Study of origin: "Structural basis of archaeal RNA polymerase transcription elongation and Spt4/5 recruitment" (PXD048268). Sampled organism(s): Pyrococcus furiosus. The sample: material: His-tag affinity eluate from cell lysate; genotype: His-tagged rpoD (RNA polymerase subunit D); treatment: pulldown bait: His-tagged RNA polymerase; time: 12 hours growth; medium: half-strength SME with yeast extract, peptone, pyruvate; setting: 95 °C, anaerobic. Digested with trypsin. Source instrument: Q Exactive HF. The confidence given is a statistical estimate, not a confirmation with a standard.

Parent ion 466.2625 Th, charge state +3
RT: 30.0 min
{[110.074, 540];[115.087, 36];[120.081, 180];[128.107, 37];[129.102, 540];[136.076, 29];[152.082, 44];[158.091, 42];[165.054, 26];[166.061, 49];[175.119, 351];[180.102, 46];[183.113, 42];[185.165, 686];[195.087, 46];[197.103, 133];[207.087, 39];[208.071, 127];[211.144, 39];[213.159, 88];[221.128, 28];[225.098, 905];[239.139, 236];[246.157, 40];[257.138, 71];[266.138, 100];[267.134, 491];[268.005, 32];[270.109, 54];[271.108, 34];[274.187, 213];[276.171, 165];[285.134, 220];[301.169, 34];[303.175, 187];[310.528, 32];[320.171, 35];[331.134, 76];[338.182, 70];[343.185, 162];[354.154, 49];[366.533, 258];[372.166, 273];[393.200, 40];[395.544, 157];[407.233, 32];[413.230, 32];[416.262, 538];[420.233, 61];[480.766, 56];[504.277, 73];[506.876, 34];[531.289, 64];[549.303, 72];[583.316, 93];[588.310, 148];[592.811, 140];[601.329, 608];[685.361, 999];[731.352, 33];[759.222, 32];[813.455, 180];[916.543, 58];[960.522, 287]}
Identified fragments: y1 +R 175.119, y2 +A 246.157, y3 +G 303.175, y4 +L 416.262, y5 +D 531.289, y6 +G 588.310, y7 +P 685.361, y7²⁺ 343.185, y8 +K 813.455, y8²⁺ 407.233, y9 +F 960.522, y9²⁺ 480.766, y10²⁺ +H 549.303, y10³⁺ 366.533, y11²⁺ +S 592.811, y11³⁺ 395.544, b2 +VL 213.159, y1-NH3 158.091, a2 185.165, SH-CO internal 197.103, SH-H2O internal 207.087, SH internal 225.098, HF-CO internal 257.138, PGD internal 270.109, FK internal 276.171, HF internal 285.134, LSH-H2O internal 320.171, LSH internal 338.182, SHF-H2O internal 354.154, SHF internal 372.166, HFK internal 413.230, Imm-F 120.081
Possible sequences:
1. VLSHFKPGDLGAR (prob. 99%)
PTMs: none; Chemical formula: C63H101N19O17; Precursor error: +2.4 ppm; Explained intensity: 63%; Cleavages seen: 11 of 12; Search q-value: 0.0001; Neutral mass: 1395.766 Da; Order not fixed by the main ion series: V1-L2